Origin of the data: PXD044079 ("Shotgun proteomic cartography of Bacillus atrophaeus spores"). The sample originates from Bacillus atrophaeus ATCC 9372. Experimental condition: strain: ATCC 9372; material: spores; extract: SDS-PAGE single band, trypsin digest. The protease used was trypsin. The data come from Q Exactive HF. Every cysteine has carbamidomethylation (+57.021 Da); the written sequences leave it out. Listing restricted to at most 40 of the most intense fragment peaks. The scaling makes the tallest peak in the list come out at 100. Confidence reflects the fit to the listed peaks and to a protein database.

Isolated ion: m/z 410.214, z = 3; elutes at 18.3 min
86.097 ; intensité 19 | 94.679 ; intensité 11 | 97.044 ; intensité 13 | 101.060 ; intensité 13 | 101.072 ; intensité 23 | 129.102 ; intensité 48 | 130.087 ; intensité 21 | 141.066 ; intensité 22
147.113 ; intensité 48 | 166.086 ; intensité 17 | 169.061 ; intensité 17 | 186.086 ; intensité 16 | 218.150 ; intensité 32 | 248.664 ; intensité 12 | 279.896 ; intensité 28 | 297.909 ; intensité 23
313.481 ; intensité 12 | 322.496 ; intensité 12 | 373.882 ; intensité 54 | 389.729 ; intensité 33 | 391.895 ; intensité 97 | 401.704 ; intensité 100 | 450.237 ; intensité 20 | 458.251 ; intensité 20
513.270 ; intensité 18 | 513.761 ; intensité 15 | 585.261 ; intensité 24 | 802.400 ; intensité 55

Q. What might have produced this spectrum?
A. ANQLPDRSEAK (confidence 99%)

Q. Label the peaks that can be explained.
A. [(86.097, "imm L/I"), (101.072, "imm Q"), (129.102, "y1-18"), (130.087, "y1-17"), (147.113, "y1"), (169.061, "b2-17"), (186.086, "b2"), (218.150, "y2"), (401.704, "y7^2"), (458.251, "y8^2"), (513.270, "y9-18^2"), (513.761, "y9-17^2"), (585.261, "int. PDRSE"), (802.400, "y7")]

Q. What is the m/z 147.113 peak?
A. What appears at m/z 147.113 is y1, namely the last residue (K), charge 1+.